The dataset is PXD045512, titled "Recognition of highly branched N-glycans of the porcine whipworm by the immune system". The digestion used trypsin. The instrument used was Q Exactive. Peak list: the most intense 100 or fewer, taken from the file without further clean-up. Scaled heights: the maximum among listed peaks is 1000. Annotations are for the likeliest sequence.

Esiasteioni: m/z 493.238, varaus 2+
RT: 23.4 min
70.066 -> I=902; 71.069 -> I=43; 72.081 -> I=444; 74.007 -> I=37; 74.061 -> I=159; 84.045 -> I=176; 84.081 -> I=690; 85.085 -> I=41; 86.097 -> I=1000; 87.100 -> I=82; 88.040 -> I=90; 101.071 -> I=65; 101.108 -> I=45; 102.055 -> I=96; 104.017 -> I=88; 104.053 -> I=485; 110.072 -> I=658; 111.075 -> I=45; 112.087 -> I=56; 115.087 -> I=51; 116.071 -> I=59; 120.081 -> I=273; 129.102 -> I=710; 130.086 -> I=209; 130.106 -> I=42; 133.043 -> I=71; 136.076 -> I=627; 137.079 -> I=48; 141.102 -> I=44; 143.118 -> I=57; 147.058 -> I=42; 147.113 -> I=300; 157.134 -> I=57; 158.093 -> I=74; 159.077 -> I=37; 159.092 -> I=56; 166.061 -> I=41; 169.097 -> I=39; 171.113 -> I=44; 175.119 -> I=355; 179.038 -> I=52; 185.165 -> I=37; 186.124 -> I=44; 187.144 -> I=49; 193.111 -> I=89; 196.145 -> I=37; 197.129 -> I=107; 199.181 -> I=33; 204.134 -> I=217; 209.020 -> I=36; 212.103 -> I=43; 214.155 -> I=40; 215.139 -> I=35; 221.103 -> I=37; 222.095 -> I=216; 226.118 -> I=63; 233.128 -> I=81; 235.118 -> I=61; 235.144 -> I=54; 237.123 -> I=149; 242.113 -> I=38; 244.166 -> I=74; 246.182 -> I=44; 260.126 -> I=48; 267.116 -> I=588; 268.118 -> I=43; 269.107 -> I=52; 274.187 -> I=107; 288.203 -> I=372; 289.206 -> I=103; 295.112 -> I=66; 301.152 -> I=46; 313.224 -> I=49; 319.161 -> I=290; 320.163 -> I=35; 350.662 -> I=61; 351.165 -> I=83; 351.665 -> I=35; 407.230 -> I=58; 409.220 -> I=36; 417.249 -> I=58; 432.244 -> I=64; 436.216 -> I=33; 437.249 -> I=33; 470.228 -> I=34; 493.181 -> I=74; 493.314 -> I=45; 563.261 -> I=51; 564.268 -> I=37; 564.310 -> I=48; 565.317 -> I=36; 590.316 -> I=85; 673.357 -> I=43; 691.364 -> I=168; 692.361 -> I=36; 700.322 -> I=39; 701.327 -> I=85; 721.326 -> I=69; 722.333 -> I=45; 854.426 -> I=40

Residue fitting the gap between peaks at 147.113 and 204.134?
It works out to 57.021, which fits glycine (G) (residue mass 57.021).

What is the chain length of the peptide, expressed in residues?
The peptide has 9 residues.

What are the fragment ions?
147.113 -> y1, 204.134 -> y2, 319.161 -> y3, 432.244 -> y4, 590.316 -> y6, 691.364 -> y7, 854.426 -> y8, 295.112 -> b2, 129.102 -> y1-H2O, 130.086 -> y1-NH3, 186.124 -> y2-H2O, 301.152 -> y3-H2O, 673.357 -> y7-H2O, 267.116 -> a2, 242.113 -> internal TGT-H2O, 260.126 -> internal TGT, 74.061 -> imm(T), 84.081 -> imm(K-NH3), 86.097 -> imm(L/I), 88.040 -> imm(D), 101.108 -> imm(K), 104.053 -> imm(M), 136.076 -> imm(Y), 85.085 -> imm(K-NH3) isotope, 87.100 -> imm(L/I) isotope, 130.106 -> y1-H2O isotope, 137.079 -> imm(Y) isotope, 268.118 -> a2 isotope, 320.163 -> y3 isotope, 692.361 -> y7 isotope

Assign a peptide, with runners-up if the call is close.
MYTGTLDGK
Probability: 99%